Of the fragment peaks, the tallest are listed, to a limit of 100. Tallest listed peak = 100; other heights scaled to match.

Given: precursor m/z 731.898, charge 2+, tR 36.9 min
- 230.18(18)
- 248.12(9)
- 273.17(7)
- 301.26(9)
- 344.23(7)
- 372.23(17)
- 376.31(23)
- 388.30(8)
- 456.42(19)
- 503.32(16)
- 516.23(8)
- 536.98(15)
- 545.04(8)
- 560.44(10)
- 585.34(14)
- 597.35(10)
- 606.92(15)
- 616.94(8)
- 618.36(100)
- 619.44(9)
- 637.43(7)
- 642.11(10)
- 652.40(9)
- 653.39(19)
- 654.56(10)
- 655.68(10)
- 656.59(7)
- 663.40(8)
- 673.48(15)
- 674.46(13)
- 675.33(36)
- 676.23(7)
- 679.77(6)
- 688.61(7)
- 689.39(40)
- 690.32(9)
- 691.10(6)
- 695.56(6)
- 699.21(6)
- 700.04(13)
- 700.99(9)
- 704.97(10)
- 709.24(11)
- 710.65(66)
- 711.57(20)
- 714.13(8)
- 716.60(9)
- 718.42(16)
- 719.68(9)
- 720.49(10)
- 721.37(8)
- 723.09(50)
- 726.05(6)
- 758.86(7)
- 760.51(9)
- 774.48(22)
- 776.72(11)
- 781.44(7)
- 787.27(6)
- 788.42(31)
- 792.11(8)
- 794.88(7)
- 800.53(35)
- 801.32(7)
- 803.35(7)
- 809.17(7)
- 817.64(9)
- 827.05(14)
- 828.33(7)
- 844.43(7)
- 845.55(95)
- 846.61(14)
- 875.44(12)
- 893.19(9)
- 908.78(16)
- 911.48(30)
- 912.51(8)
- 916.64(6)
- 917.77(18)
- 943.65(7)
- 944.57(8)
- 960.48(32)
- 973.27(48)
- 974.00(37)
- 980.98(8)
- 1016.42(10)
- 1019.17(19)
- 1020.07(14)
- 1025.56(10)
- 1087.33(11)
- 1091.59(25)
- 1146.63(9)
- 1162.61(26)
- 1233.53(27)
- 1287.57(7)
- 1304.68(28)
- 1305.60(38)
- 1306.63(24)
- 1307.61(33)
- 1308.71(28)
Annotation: a1 273.17 | b1 301.26 | a2 344.23 | b2 372.23 | y1 376.31 | b3 503.32 | b4 618.36 | b4 iso1 619.44 | y3 675.33 | y3 iso1 676.23 | b5 689.39 | b5 iso1 690.32 | precursor-H2O++ 723.09 | y4 774.48 | b6 788.42 | y5 845.55 | y5 iso1 846.61 | y6 960.48 | b7 1016.42 | y7 1091.59 | y8 1162.61
Proposed peptide: (+229.16)-AAMDAVC(+125.05)AK(+229.16) (0.99)
Intensity explained: 35%
Bonds covered: 8 of 8
Protein match: N-alpha-acetyltransferase 40 (Naa40, Q8VE10)
Residues: 20-28
Protein's organism: Mus musculus
Precursor neutral mass: 1461.781 Da

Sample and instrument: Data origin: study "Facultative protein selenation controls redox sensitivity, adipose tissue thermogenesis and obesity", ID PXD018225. The biological material was derived from Mus musculus. Peptides were produced with trypsin as the protease. The fragmentation method was CID, and the measurements were made on LTQ Orbitrap Velos. Low-resolution MS/MS; allow 0.5 m/z on fragment masses.